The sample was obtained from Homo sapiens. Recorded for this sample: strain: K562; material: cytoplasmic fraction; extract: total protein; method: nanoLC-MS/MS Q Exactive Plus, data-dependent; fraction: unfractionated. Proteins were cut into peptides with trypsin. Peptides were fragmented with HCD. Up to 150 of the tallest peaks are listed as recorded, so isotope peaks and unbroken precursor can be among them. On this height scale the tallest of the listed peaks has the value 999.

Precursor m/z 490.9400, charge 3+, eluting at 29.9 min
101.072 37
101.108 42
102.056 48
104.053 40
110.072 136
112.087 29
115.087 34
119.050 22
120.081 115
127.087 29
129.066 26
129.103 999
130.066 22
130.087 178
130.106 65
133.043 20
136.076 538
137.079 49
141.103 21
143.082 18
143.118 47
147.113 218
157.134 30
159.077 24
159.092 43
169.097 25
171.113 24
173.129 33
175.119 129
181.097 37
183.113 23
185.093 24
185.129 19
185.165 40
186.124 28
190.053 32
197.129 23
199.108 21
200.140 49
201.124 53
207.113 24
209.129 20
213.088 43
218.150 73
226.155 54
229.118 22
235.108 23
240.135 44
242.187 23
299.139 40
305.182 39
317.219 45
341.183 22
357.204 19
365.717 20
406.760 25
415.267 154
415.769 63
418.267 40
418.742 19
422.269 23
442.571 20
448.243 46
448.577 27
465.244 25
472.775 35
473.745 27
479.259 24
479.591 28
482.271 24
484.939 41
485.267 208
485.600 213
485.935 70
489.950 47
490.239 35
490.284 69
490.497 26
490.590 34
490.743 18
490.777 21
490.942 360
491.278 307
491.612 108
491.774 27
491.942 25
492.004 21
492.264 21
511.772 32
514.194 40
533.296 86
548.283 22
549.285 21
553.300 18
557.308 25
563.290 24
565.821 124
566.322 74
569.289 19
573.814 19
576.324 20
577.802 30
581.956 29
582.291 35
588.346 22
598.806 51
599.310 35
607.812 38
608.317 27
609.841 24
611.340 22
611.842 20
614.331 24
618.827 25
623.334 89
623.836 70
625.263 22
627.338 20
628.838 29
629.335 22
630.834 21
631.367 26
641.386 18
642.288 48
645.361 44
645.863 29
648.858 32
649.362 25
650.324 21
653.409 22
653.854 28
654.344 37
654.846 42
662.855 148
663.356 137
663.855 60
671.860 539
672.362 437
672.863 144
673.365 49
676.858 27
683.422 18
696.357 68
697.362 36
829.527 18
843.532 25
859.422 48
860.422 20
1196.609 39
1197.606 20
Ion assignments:
- 147.113: y1 +K
- 218.150: y2 +A
- 317.219: y3 +V
- 588.346: y5 +RD
- 829.527: y7 +LK
- 415.267: y7++
- 565.821: y9++ +WD
- 623.334: y10++ +D
- 671.860: y11++ +P
- 448.243: y11+++
- 226.155: b2 +KP
- 341.183: b3 +D
- 642.288: b5 +WD
- 577.802: b9++
- 627.338: b10++ +V
- 662.855: b11++ +A
- 129.103: y1-H2O
- 130.087: y1-NH3
- 200.140: y2-H2O
- 201.124: y2-NH3
- 557.308: y9-NH3++
- 614.331: y10-H2O++
- 209.129: b2-NH3
- 625.263: b5-NH3
- 511.772: b8-NH3++
- 569.289: b9-NH3++
- 618.827: b10-NH3++
- 653.854: b11-H2O++
- 654.344: b11-NH3++
- 101.108: a1
- 484.939: parent-H2O+++
- 485.267: parent-NH3+++
- 490.942: parent+++
- 514.194: internal-PDWD
- 112.087: R-NH3 immonium
- 159.092: W immonium
- 130.106: y1-H2O isotope
- 415.769: y7++ isotope
- 448.577: y11+++ isotope
- 485.600: parent-NH3+++ isotope
- 485.935: parent-NH3+++ 2nd isotope
- 491.278: parent+++ isotope
- 491.612: parent+++ 2nd isotope
- 491.942: parent+++ 3rd isotope
- 566.322: y9++ isotope
- 623.836: y10++ isotope
- 654.846: b11-NH3++ isotope
- 663.356: b11++ isotope
- 663.855: b11++ 2nd isotope
- 672.362: y11++ isotope
- 672.863: y11++ 2nd isotope
- 673.365: y11++ 3rd isotope
Candidate: KPDWDLKRDVAK (99%)
Modifications: none
Matched intensity: 61%
Protein match: Coiled-coil domain-containing protein 12 (CCDC12, Q8WUD4)
Protein positions: 111-122
Organism: Homo sapiens
Precursor neutral mass: 1469.798 Da
Order not fixed by the main ion series: W4-D5, L6-K7, R8-D9